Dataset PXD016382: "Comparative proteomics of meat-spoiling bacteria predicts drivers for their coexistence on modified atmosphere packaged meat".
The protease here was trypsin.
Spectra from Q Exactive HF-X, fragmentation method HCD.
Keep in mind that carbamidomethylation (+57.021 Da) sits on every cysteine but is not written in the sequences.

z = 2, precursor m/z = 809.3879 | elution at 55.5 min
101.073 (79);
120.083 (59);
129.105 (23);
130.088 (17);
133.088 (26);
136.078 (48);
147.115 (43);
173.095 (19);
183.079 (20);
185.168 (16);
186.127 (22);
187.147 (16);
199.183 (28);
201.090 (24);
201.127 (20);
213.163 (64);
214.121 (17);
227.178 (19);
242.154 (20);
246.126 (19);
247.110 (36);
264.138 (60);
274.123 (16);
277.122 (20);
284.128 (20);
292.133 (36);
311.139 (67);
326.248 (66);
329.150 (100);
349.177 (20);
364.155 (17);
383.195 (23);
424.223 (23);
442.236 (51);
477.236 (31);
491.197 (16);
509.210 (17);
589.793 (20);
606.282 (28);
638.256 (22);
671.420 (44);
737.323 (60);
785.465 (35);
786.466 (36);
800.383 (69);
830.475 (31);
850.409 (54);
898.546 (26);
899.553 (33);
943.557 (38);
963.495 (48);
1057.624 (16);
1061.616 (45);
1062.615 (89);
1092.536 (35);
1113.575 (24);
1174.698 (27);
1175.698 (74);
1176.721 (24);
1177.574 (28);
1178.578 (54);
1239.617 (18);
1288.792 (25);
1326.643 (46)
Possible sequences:
1. QYSFELLMEQSDK, 99%
Modified residues: none
Molecular formula: C71H108N16O25S
Calculated monoisotopic mass: 1616.7392 Da
Mass error: +13.6 ppm
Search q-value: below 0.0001
From protein: D-alanine--D-alanyl carrier protein ligase (dltA, A0A7Z8G4I0)
Position in protein: 28-40
Measured neutral mass: 1616.761 Da
Stretches of unproven order: Q1-Y2, S11-D12
Fragment annotation: {"a(1)+": 101.07, "F immonium": 120.08, "y(1)-H2O+": 129.11, "y(1)-NH3+": 130.09, "Y immonium": 136.08, "y(1)+": 147.12, "a(2)+": 264.14, "b(2)-H2O+": 274.12, "b(2)+": 292.13, "y(3)+": 349.18, "internal SFE": 364.16, "y(4)+": 477.24, "b(4)-NH3+": 509.21, "y(5)+": 606.28, "b(5)-NH3+": 638.26, "y(6)+": 737.32, "prec-H2O++": 800.38, "y(7)+": 850.41, "y(8)+": 963.50, "y(9)+": 1092.54, "y(10)+": 1239.62, "y(11)+": 1326.64}